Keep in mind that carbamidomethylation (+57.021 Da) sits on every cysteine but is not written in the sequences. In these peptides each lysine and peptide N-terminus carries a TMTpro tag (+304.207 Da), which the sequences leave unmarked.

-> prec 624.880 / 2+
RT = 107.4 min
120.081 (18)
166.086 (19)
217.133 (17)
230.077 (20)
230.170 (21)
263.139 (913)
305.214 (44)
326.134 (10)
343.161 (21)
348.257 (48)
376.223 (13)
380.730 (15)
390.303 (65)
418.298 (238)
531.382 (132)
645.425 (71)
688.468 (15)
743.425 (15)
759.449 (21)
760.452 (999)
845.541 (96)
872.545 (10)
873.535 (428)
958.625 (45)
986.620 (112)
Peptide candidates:
1. ILNDLLPF, firm
Theoretical neutral mass: 1247.7450 Da
Protein match: Rho guanine nucleotide exchange factor 1 (Arhgef1, Q9Z1I6)
Species: Rattus norvegicus
Neutral mass: 1247.745 Da
Order not shown by the fragments: none
Fragment assignments:
120.08 → Imm-F
166.09 → y1
230.08 → internal ND
263.14 → y2
305.21 → tag ion
343.16 → internal LND
376.22 → y3
390.30 → a1
418.30 → b1
531.38 → b2
645.43 → b3
743.43 → b4-NH3
760.45 → b4
845.54 → a5
873.54 → b5
958.63 → a6
986.62 → b6

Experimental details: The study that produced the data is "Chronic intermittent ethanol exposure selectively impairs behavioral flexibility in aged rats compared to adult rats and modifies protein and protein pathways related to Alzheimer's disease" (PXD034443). Sampled organism(s): Rattus norvegicus. Sample conditions: material: hippocampus; time: aged (70 weeks old at start); tmt mix: ethanol gavage and water gavage rats; fraction: 16. Protein cleavage by trypsin. Measured on Q Exactive HF.